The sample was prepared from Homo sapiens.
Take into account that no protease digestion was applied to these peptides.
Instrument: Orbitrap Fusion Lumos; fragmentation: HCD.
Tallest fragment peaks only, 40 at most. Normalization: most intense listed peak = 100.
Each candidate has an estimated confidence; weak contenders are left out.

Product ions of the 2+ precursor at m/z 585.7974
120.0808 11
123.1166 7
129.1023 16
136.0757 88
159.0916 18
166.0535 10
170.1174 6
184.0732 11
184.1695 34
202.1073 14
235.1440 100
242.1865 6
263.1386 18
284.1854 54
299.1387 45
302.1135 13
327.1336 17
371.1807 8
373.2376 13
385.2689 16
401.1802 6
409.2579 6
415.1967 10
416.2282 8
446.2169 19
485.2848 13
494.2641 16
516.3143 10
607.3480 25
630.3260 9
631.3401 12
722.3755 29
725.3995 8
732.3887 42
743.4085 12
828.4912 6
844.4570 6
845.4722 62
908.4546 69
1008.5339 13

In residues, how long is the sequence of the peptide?
It has 9 residues.

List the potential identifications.
YVWDIKSIM[Oxidation]
Conf.: 99%

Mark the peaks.
mz,ion
235.1440,a2
136.0757,Imm-Y
908.4546,y7
722.3755,y6
607.3480,y5
446.2169,y7-NH3^2+
159.0916,Imm-W
263.1386,b2
494.2641,y4
302.1135,int(WD)
415.1967,int(WDI)
166.0535,y1
401.1802,int(VWD)
844.4570,y7-CH4SO
242.1865,int(IK)

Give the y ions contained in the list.
y1, y4, y5, y6 and y7.

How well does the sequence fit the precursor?
Against the calculated m/z of 585.7968, the error is +1.0 ppm.

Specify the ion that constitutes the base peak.
The peak at m/z 235.1440 is the ion a2, which here means the first 2 residues (YV), charge 1+, minus CO.